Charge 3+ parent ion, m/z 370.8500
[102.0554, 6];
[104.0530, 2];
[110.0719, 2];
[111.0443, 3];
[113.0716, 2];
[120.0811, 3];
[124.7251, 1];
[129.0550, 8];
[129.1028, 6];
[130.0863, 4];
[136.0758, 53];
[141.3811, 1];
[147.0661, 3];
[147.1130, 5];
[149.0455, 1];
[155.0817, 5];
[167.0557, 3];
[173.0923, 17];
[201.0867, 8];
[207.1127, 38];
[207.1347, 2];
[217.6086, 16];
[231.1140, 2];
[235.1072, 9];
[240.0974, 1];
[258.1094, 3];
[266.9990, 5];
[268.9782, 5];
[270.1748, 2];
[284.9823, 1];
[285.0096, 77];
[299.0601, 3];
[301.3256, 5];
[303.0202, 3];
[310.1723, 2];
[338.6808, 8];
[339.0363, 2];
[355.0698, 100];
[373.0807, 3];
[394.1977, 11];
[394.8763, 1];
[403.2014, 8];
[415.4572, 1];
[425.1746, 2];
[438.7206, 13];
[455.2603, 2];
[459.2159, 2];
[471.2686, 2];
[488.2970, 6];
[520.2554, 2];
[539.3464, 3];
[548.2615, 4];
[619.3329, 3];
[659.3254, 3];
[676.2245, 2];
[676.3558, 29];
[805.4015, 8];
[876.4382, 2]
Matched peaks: 102.06 = imm(E) | 104.05 = imm(M) | 129.10 = y(1)-H2O | 130.09 = y(1)-NH3 | 136.08 = imm(Y) | 147.11 = y(1) | 207.11 = a(2) | 235.11 = b(2) | 240.10 = int. AEG-H2O | 258.11 = int. AEG | 310.17 = y(5)++ | 338.68 = y(6)++ | 394.20 = y(7)-H2O++ | 403.20 = y(7)++ | 438.72 = y(8)++ | 459.22 = int. GMNR | 471.27 = y(4)-NH3 | 488.30 = y(4) | 520.26 = y(9)++ | 619.33 = y(5) | 659.33 = y(6)-NH3 | 676.36 = y(6) | 805.40 = y(7) | 876.44 = y(8)
ID: AYAEGMNRAK, probability 99%
Modifications: none
Theoretical neutral mass: 1109.5288 Da
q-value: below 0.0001
Source protein: Citrate synthase, mitochondrial (Cs, Q9CZU6)
Position in protein: 184-193
Taxon: Mus musculus
Precursor neutral mass: 1109.528 Da
Stretches of unproven order: N7-A9

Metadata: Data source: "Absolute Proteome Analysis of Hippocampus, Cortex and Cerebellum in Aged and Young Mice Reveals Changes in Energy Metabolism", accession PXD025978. The sample under study is from Mus musculus. The sample: strain: C57BL/10J; extract: SDS lysate, MED FASP LysC and trypsin digest. The peptides result from digestion with trypsin. For these measurements the instrument was Q Exactive HF and fragmentation was done by HCD.